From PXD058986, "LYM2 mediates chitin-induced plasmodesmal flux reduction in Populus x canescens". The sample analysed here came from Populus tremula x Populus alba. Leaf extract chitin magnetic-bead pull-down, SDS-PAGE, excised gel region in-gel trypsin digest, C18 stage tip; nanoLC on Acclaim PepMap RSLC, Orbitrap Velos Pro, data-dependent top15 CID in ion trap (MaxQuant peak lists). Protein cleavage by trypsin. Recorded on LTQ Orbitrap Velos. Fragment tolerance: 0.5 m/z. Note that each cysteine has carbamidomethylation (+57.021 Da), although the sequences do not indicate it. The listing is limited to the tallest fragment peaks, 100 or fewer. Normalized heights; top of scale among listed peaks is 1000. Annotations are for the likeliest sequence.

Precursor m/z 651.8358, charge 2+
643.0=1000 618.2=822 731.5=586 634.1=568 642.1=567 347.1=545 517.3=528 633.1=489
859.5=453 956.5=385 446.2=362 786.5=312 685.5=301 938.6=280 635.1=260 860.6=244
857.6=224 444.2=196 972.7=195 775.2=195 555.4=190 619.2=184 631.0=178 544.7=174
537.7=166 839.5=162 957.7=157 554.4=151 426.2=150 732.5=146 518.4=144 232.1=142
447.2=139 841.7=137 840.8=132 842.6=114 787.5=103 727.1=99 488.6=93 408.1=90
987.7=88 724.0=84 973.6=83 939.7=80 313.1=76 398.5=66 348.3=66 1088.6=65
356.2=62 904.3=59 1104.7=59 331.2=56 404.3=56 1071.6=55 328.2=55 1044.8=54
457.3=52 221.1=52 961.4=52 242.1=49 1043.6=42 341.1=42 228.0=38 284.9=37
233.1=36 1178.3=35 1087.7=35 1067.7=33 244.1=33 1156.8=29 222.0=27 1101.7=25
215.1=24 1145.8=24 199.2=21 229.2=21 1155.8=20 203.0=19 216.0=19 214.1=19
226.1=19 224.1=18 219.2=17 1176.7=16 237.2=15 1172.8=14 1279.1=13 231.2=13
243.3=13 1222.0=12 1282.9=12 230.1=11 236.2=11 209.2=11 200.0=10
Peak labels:
y3+ +DGR: 347.1
y4+ +V: 446.2
y5+ +A: 517.3
y6+ +T: 618.2
y7+ +L: 731.5
y8+ +Q: 859.5
y9+ +L: 972.7
b4+: 331.2
b5+ +L: 444.2
b7+ +QL: 685.5
b8+ +T: 786.5
b9+ +A: 857.6
b10+ +V: 956.5
b11+ +D: 1071.6
y2-NH3+: 215.1
b3-H2O+: 242.1
b4-H2O+: 313.1
b5-H2O+: 426.2
b6-H2O+: 554.4
b6-NH3+: 555.4
b9-H2O+: 839.5
b10-H2O+: 938.6
y2+ or a3+: 232.1
parent-H2O++: 643.0
y4+ isotope: 447.2
y5+ isotope: 518.4
y6+ isotope: 619.2
y7+ isotope: 732.5
b8+ isotope: 787.5
y8+ isotope: 860.6
b10-H2O+ isotope: 939.7
b10+ isotope: 957.7
y9+ isotope: 973.6
ID: DGSALQLTAVDGR
How sure: 99%
Other contenders: nothing close
Modified residues: none; Molecular formula: C53H91N17O21; Calculated mass: 1301.6575 Da; Precursor error: -0.4 ppm; Bonds covered: 8 of 12; Measured neutral mass: 1301.657 Da; Order not fixed by the main ion series: D1-A4, G12-R13